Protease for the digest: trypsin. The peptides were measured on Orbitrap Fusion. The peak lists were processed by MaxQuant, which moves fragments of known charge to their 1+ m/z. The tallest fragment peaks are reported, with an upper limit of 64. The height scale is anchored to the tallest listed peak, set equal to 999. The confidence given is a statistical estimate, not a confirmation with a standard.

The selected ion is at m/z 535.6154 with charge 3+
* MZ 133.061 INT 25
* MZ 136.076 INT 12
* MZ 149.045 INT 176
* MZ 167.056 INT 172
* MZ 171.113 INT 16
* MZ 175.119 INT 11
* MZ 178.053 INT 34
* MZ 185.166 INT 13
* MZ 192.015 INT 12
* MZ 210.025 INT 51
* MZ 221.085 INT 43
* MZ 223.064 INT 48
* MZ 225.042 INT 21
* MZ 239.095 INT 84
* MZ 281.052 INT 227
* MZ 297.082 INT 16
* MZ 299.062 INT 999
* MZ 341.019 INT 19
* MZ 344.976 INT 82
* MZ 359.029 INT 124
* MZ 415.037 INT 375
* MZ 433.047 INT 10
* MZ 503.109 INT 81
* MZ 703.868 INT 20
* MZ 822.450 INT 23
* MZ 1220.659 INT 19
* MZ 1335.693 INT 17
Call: TPADGLLDWHRPAR
Estimated confidence: strong
PTMs: none
Precursor mass error: +1.5 ppm
Explained intensity: 4%
Backbone bonds with an ion: 5 of 13
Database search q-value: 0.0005
Measured neutral mass: 1603.824 Da
Identified fragments: {"171.11": "a2", "175.12": "y1", "703.87": "y12²⁺", "822.45": "y6", "1220.66": "y10", "1335.69": "y11"}